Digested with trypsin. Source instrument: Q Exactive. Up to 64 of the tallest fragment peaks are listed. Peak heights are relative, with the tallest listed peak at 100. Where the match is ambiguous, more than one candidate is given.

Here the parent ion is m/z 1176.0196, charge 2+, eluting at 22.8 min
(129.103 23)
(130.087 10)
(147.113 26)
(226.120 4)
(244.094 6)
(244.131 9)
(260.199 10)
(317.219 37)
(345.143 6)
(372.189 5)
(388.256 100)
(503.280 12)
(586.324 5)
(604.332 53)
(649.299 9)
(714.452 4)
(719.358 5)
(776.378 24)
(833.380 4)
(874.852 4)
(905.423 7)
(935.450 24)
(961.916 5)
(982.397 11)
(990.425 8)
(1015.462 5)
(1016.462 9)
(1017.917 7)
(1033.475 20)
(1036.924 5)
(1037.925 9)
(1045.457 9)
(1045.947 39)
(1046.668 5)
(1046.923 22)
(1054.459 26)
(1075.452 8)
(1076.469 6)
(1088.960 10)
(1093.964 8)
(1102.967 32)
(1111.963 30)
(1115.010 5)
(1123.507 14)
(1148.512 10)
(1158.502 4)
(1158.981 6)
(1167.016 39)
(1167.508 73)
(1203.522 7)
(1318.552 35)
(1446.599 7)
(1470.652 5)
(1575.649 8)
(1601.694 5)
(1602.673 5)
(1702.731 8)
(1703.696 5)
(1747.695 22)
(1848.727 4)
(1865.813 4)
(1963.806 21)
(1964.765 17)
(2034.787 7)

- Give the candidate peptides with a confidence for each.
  {"KDQGGYTMH[Carbamidomethyl]QDQEGDTDAGLK": "85%", "KDQGGYTM[Carbamidomethyl]HQDQEGDTDAGLK": "5%"}
Too few site-determining ions to place the modification firmly.

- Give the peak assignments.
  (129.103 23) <y1-H2O+>
(130.087 10) <y1-NH3+>
(147.113 26) <y1+>
(226.120 4) <b2-H2O+>
(244.094 6) <internal DQ>
(244.131 9) <b2+>
(260.199 10) <y2+>
(317.219 37) <y3+>
(345.143 6) <internal TDAG>
(372.189 5) <b3+>
(388.256 100) <y4+>
(503.280 12) <y5+>
(586.324 5) <y6-H2O+>
(604.332 53) <y6+>
(649.299 9) <b6+>
(714.452 4) <?>
(719.358 5) <y7+>
(776.378 24) <y8+>
(833.380 4) <?>
(874.852 4) <?>
(905.423 7) <y9+>
(935.450 24) <?>
(961.916 5) <y17++>
(982.397 11) <b17++>
(990.425 8) <y18++>
(1015.462 5) <y10-H2O+>
(1016.462 9) <y10-NH3+>
(1017.917 7) <b18++>
(1033.475 20) <y10+>
(1036.924 5) <?>
(1037.925 9) <b19-NH3++>
(1045.457 9) <y19-H2O++>
(1045.947 39) <y19-NH3++>
(1046.668 5) <?>
(1046.923 22) <?>
(1054.459 26) <y19++>
(1075.452 8) <b9+>
(1076.469 6) <?>
(1088.960 10) <?>
(1093.964 8) <b20-H2O++>
(1102.967 32) <b20++>
(1111.963 30) <y20++>
(1115.010 5) <?>
(1123.507 14) <?>
(1148.512 10) <y11+>
(1158.502 4) <?>
(1158.981 6) <?>
(1167.016 39) <precursor-H2O++>
(1167.508 73) <precursor-NH3++>
(1203.522 7) <b10+>
(1318.552 35) <b11+>
(1446.599 7) <b12+>
(1470.652 5) <y13+>
(1575.649 8) <b13+>
(1601.694 5) <y14+>
(1602.673 5) <?>
(1702.731 8) <y15+>
(1703.696 5) <?>
(1747.695 22) <b15+>
(1848.727 4) <b16+>
(1865.813 4) <y16+>
(1963.806 21) <b17+>
(1964.765 17) <?>
(2034.787 7) <b18+>

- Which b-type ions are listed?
  b2, b3, b6, b9, b10, b11, b12, b13, b15, b16, b17, b18 and b20.